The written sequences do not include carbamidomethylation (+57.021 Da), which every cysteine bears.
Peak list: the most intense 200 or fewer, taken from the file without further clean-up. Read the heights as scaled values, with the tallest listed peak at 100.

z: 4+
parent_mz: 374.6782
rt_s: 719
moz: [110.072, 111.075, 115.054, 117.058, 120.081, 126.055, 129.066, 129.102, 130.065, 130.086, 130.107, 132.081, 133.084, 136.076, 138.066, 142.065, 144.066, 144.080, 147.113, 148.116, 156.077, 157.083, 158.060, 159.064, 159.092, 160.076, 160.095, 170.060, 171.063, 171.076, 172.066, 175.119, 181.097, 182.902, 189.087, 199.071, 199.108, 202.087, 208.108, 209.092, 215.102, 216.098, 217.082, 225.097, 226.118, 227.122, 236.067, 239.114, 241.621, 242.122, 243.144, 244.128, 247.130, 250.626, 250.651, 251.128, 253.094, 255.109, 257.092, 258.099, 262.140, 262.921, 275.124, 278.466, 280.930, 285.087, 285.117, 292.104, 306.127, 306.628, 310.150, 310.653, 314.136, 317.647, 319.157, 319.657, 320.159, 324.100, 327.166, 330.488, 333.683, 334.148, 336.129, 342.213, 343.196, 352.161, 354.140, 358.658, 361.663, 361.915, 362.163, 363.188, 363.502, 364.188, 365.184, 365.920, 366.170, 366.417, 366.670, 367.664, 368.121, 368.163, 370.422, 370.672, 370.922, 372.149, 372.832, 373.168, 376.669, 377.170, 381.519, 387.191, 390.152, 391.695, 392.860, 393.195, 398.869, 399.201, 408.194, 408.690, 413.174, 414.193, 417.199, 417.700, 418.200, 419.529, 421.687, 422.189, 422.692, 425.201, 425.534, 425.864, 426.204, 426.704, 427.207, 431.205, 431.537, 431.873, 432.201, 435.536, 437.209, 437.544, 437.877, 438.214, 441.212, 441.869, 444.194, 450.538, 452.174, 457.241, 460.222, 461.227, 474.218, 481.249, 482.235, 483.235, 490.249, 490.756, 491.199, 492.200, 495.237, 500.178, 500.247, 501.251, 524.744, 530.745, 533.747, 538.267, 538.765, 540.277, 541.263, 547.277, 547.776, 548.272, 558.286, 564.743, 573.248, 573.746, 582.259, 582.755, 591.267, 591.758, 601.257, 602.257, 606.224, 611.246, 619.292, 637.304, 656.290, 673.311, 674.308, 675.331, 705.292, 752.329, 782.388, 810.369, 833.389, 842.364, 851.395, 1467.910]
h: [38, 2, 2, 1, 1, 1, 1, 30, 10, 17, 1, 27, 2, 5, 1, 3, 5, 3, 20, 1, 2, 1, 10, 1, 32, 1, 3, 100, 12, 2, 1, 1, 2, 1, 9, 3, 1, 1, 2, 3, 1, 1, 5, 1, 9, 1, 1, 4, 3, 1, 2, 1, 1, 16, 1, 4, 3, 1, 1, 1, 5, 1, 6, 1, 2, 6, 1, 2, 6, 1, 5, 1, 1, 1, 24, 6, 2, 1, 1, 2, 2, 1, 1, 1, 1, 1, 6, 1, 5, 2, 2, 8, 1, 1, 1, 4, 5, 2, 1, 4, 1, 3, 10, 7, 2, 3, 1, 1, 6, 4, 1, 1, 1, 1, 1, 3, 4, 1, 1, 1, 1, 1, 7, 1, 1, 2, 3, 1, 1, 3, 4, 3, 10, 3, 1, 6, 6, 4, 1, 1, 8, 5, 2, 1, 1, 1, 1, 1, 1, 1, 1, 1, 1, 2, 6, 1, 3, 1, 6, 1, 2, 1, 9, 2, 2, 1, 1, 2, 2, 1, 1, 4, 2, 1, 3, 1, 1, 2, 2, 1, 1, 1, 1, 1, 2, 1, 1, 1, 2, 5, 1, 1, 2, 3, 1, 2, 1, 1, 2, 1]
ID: WDTNKVDHHTDK [99%]
Modifications: none
Formula: C64H94N20O22
Calculated monoisotopic mass: 1494.6852 Da
Precursor mass error: -1.0 ppm
Matched intensity: 53%
From protein: Coagulation factor XIII A chain (F13A1, P00488)
Protein's organism: Homo sapiens
Interpreted peaks: 110.072 imm. H, 111.075 imm. H isotope, 129.102 y(1)-H2O, 130.086 y(1)-NH3, 130.107 y(1)-H2O isotope, 147.113 y(1), 148.116 y(1) isotope, 159.092 imm. W, 160.095 imm. W isotope, 189.087 internal-DT-CO, 199.071 internal-DT-H2O, 215.102 internal-VD, 216.098 internal-TN, 217.082 internal-DT, 225.097 internal-DH-CO, 239.114 internal-HT, 241.621 y(4)-H2O^2, 242.122 y(4)-H2O^2 isotope, 243.144 internal-NK, 244.128 y(2)-H2O, 247.130 internal-HH-CO, 250.626 y(4)^2, 251.128 y(4)^2 isotope, 253.094 internal-DH, 262.140 y(2), 275.124 internal-HH, 310.150 y(5)-H2O^2, 310.653 y(5)-H2O^2 isotope, 319.157 y(5)^2, 319.657 y(5)^2 isotope, 320.159 y(5)^2 2nd isotope, 327.166 y(8)^3, 336.129 internal-HTD-H2O, 342.213 internal-NKV, 343.196 internal-KVD, 352.161 internal-VDH, 354.140 internal-HTD, 363.188 y(3), 364.188 y(3) isotope, 365.184 y(9)^3, 367.664 y(6)-H2O^2, 368.163 y(6)-H2O^2 isotope, 370.422 prec-NH3^4, 370.672 prec-NH3^4 isotope, 370.922 prec-NH3^4 2nd isotope, 376.669 y(6)^2, 377.170 y(6)^2 isotope, 390.152 internal-DHH, 398.869 y(10)^3, 399.201 y(10)^3 isotope, 417.199 y(7)-H2O^2, 417.700 y(7)-H2O^2 isotope, 421.687 b(7)-NH3^2, 422.189 b(7)-NH3^2 isotope, 422.692 b(7)-NH3^2 2nd isotope, 426.204 y(7)^2, 426.704 y(7)^2 isotope, 427.207 y(7)^2 2nd isotope, 437.209 y(11)^3, 437.544 y(11)^3 isotope, 437.877 y(11)^3 2nd isotope, 438.214 y(11)^3 3rd isotope, 450.538 b(11)^3, 457.241 internal-NKVD, 481.249 y(8)-H2O^2, 482.235 y(4)-H2O, 483.235 y(4)-H2O isotope, 490.249 y(8)^2, 490.756 y(8)^2 isotope, 491.199 internal-DHHT, 492.200 internal-DHHT isotope, 500.178 b(4)-NH3, 500.247 y(4), 501.251 y(4) isotope, 538.267 y(9)-H2O^2, 538.765 y(9)-NH3^2, 547.277 y(9)^2, 547.776 y(9)^2 isotope, 619.292 y(5)-H2O, 637.304 y(5), 752.329 y(6), 833.389 y(7)-H2O, 842.364 b(7)-NH3, 851.395 y(7)

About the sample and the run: The sample derives from Homo sapiens. Experimental condition: material: peripheral blood mononuclear cell nuclear extract; treatment: none (nuclear proteome); extract: nuclear extract, FASP digest; method: label-free, SAX fractionation; fraction: SAX pH 6. Digestion of the proteins employed trypsin. Which fragmentation method? HCD.